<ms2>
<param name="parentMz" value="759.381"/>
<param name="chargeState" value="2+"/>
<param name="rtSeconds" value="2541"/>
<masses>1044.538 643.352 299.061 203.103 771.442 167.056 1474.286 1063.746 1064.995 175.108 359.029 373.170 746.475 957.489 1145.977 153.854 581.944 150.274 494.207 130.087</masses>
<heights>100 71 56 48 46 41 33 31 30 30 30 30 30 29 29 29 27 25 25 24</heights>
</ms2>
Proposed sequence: TTDGVSGEKGPLNSR
Match probability: 90%
Other candidates: none
Elemental formula: C61H104N20O25 | Share of listed intensity explained: 43% | Cleavages seen: 4 of 14 | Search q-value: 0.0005 | Protein: Uncharacterized protein (LtaPh_3120300, A0A640KQ07) | Location: 280-294 | Taxon: Leishmania tarentolae | Neutral mass: 1516.747 Da | Residues whose order the peaks leave open: D3-V5, S6-E8, G10-R15
Fragment ions:
643.352 → y6
771.442 → y7
1044.538 → y10
203.103 → b2
175.108 → a2
373.170 → int TDGV

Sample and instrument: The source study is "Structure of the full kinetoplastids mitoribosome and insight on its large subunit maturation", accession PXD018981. Organisms in this study: Leishmania tarentolae and Trypanosoma cruzi cruzi. The peptides result from digestion with trypsin. The mass spectrometer used was Q Exactive, with HCD as the fragmentation method.